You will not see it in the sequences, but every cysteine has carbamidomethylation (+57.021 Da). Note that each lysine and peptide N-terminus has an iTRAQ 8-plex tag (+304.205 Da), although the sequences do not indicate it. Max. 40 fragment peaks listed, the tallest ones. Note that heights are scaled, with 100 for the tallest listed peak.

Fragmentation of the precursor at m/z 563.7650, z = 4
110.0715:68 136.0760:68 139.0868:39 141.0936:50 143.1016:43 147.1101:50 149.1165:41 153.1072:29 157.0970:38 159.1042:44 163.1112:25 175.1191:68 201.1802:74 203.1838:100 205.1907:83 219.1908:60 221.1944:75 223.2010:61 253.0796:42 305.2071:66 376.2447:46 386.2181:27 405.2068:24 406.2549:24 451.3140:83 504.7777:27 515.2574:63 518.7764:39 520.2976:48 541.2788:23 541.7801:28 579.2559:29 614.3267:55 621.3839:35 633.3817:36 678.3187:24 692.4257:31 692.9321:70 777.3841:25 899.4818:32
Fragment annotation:
- y1 +R, 175.1191
- y4 +EM[+15.9949]Q, 579.2559
- y5 +V, 678.3187
- b1 +T, 406.2549
- b2 +N, 520.2976
- b3 +I, 633.3817
- b5 +HE, 899.4818
- b6++ +H, 518.7764
- y6-CH4SO, 777.3841
- immonium H, 110.0715
- immonium Y, 136.0760
Plausible peptides: {"TNIHEHCQSYVEM[+15.9949]QR": "almost certain"}
Formula: C86[13C]7H146N29[15N]O31S2; Intensity explained: 24%; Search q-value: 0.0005; Protein: SH3 and cysteine-rich domain-containing protein 3 (STAC3, A0A8D1XWY0); Location: 125-139; Species: Sus scrofa; Stretches of unproven order: H4-E5, C7-Y10, E12-Q14

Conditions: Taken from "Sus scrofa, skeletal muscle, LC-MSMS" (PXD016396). The analysed material came from Sus scrofa domesticus. Experimental condition: run type: fraction series; strain: Duroc x Landrace x Large White crossbred; material: longissimus dorsi skeletal muscle; multiplexed diets: control (1.31% lysine), lysine deficiency (0.83% lysine), lysine rescue, pooled reference; fraction: 10. For digestion, trypsin was used. Spectra were recorded on Orbitrap Fusion using HCD fragmentation.